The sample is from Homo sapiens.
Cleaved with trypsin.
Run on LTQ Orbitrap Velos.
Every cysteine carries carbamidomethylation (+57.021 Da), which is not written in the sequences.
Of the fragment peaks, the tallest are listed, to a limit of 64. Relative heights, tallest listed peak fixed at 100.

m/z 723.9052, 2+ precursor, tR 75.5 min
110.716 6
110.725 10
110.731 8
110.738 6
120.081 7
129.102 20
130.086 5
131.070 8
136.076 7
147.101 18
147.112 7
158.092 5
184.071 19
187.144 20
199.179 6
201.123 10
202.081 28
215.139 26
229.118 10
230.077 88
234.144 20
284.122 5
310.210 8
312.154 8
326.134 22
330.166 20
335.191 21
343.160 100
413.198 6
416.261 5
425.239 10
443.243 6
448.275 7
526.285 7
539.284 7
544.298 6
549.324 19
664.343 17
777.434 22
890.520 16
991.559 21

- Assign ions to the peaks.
  y1: 147.112
y2: 234.144
y3: 335.191
y4: 448.275
y5: 549.324
y6: 664.343
y7: 777.434
y8: 890.520
y9: 991.559
b2: 230.077
b3: 343.160
y1-18: 129.102
y1-17: 130.086
b3-17: 326.134
b5-18: 539.284
a2: 202.081
int LT-28: 187.144
int DL-28: 201.123
int LT: 215.139
int DL: 229.118
int LDT-18: 312.154
int LDT: 330.166

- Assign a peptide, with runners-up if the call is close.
  NDLLTILDTLTSK (prob. 99%)

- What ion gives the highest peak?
  The ion observed at m/z 343.160 is b3. It represents the first 3 residues (NDL), charge 1+.

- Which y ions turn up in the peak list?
  y1, y2, y3, y4, y5, y6, y7, y8 and y9.

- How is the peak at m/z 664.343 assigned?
  The peak at m/z 664.343 belongs to y6, i.e. the last 6 residues (DTLTSK), charge 1+.

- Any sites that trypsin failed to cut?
  Count: 0.